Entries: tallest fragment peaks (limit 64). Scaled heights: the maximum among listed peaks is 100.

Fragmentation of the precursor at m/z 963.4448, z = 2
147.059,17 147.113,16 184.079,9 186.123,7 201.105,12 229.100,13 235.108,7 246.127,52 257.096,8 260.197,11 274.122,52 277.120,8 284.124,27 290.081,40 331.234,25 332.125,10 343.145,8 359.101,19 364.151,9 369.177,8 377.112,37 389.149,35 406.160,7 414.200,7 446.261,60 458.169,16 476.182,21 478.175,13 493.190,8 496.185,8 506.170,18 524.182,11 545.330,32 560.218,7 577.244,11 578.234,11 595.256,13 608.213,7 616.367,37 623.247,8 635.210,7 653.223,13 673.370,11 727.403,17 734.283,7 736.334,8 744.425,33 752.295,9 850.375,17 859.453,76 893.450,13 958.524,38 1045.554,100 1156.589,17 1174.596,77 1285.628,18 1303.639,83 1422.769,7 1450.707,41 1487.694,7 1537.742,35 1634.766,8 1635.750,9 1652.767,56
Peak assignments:
- 147.113: y1 +K
- 260.197: y2 +L
- 331.234: y3 +A
- 446.261: y4 +D
- 545.330: y5 +V
- 616.367: y6 +A
- 744.425: y7 +Q
- 859.453: y8 +D
- 958.524: y9 +V
- 1045.554: y10 +S
- 1174.596: y11 +E
- 1303.639: y12 +E
- 1450.707: y13 +F
- 1537.742: y14 +S
- 1652.767: y15 +D
- 274.122: b2 +VC[Propionamide]
- 389.149: b3 +D
- 476.182: b4 +S
- 623.247: b5 +F
- 752.295: b6 +E
- 727.403: y7-NH3
- 1156.589: y11-H2O
- 1285.628: y12-H2O
- 1634.766: y15-H2O
- 1635.750: y15-NH3
- 458.169: b4-H2O
- 734.283: b6-H2O
- 246.127: a2
- 595.256: a5
- 235.108: internal SF
- 277.120: internal FE
- 290.081: internal C[Propionamide]D
- 359.101: internal C[Propionamide]DS-H2O
- 364.151: internal SFE
- 377.112: internal C[Propionamide]DS
- 406.160: internal FEE
- 414.200: internal VDQA
- 493.190: internal SFEE
- 524.182: internal C[Propionamide]DSF
ID: VC[Propionamide]DSFEESVDQAVDALK
Probability: 75%
Observed mass: 1924.875 Da

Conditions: The sample derives from Segatella baroniae B14. Proteins were proteolysed with trypsin. The instrument in this experiment was Q Exactive HF; ions were fragmented by HCD.